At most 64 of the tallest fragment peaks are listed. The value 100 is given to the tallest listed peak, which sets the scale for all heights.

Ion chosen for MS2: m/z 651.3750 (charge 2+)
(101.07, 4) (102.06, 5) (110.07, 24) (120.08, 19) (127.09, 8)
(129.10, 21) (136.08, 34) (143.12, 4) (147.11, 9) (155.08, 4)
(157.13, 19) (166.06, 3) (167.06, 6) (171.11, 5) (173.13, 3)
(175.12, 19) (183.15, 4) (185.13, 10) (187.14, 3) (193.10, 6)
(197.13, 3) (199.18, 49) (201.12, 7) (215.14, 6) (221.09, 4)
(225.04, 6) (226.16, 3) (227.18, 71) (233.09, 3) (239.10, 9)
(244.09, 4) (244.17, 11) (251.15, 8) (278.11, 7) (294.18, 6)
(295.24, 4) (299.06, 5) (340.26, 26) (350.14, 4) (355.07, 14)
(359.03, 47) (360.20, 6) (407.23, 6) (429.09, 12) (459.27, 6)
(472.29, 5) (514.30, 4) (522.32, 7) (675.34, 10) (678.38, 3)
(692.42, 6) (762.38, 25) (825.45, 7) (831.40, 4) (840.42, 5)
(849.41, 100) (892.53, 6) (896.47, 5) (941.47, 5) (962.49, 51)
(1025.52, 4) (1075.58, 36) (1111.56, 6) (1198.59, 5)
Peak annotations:
- 175.12: y(1) +R
- 360.20: y(3) +GQ
- 459.27: y(4) +V
- 675.34: y(6) +SE
- 762.38: y(7) +S
- 849.41: y(8) +S
- 962.49: y(9) +I
- 1075.58: y(10) +L
- 227.18: b(2) +LL
- 340.26: b(3) +L
- 831.40: y(8)-H2O
- 199.18: a(2)
- 173.13: IS-CO internal
- 201.12: IS internal
- 101.07: imm. Q
- 102.06: imm. E
Ranking:
#1 LLLISSSEVGQR (confident, 99%)
Calculated mass: 1300.7351 Da
Precursor error: +0.3 ppm
Intensity explained: 51%
Cleavages seen: 8 of 11
Precursor neutral mass: 1300.735 Da

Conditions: The sample derives from Enterobacter cloacae. Cells treated overnight with probe plus NV716 were bead-lysed, clicked to desthiobiotin-PEG3-azide and enriched on streptavidin. Proteins ran briefly into a NuPAGE gel and were trypsin digested. LC-MS/MS ran on a Q Exactive Plus with HCD, label-free quantification. Recorded for this sample: strain: ATCC 23355; material: cell lysate; extract: streptavidin enrichment of click-labelled proteins. Proteins were cut into peptides with trypsin. Spectrometer: Q Exactive Plus. Charge deconvolution was applied to those fragments whose charge was readable.